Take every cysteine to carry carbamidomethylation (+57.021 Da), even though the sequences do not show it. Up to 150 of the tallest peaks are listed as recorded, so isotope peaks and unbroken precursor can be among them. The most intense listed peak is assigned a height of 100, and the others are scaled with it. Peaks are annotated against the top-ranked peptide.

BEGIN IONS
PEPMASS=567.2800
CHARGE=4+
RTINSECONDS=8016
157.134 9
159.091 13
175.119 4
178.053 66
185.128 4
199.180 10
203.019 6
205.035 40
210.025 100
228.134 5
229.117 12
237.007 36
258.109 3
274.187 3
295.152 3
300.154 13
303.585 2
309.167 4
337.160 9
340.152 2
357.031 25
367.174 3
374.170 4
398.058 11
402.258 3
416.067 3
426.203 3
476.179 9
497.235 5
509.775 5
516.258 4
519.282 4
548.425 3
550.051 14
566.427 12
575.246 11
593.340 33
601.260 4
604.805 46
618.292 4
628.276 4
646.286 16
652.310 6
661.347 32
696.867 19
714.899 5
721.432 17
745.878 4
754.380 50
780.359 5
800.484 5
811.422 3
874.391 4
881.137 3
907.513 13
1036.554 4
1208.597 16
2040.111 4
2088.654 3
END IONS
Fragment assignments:
| m/z | ion |
|---|---|
| 175.119 | y1 |
| 274.187 | y2 |
| 593.340 | y5 |
| 721.432 | y6 |
| 907.513 | y7 |
| 1036.554 | y8 |
| 1208.597 | y10 |
| 604.805 | y10^2+ |
| 661.347 | y11^2+ |
| 696.867 | y12^2+ |
| 754.380 | y13^2+ |
| 476.179 | b4 |
| 575.246 | b5 |
| 646.286 | b6 |
| 874.391 | b8 |
| 509.775 | y8-H2O^2+ |
| 628.276 | b6-H2O |
| 618.292 | a6 |
| 157.134 | internal AI-CO |
| 185.128 | internal AI |
| 229.117 | internal EV |
| 258.109 | internal QE |
| 300.154 | internal EVA |
| 159.091 | immonium W |
First choice: MSQEVAIDALGDEWKGYVVR, probability 0.90
Formula: C100H156N26O32S
Explained intensity: 45%
Protein: Small ribosomal subunit protein eS6 (rps-6, Q9NEN6)
Protein's organism: Caenorhabditis elegans
Neutral mass: 2265.091 Da
Order taken from the database: M1-E4, G11-D12, G16-V18

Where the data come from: The biological material was derived from Caenorhabditis elegans. About 4000 worms per sample lysed with a TissueLyser II, in-solution tryptic digestion, micro-SPE clean-up, LC-MS/MS on a Q Exactive. The digest was prepared with trypsin. The mass spectrometer used for acquisition was Q Exactive.